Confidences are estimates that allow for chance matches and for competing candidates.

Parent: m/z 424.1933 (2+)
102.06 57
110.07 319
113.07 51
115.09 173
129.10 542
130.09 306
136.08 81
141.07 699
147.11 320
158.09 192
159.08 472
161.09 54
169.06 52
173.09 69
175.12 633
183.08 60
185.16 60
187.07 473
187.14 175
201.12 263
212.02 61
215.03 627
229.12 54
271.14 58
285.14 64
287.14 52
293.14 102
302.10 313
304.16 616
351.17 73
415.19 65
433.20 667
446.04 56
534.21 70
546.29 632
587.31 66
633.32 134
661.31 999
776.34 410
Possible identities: {"GEDIEER": "60%", "ADDIEER": "15%", "another sequence or form": "25%"}
Fragment ions under the best match:
102.06  imm(E)
158.09  y1-NH3
159.08  a2
169.06  b2-H2O
175.12  y1
187.07  b2
201.12  internal DI-CO
229.12  internal DI
287.14  y2-NH3
302.10  b3
304.16  y2
415.19  p-H2O++
433.20  y3
546.29  y4
661.31  y5

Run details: Experimental condition: organism: microbial mat metagenome (Epsilon- and Gammaproteobacteria); material: filamentous microbial biofilm; setting: shallow-water marine gas vent, about 3 m depth; extract: total protein, Laemmli buffer and urea, in-gel trypsin digest; method: label-free nanoLC-MS/MS, C18, Q Exactive HF, data-dependent acquisition. Proteins were subjected to digestion with trypsin.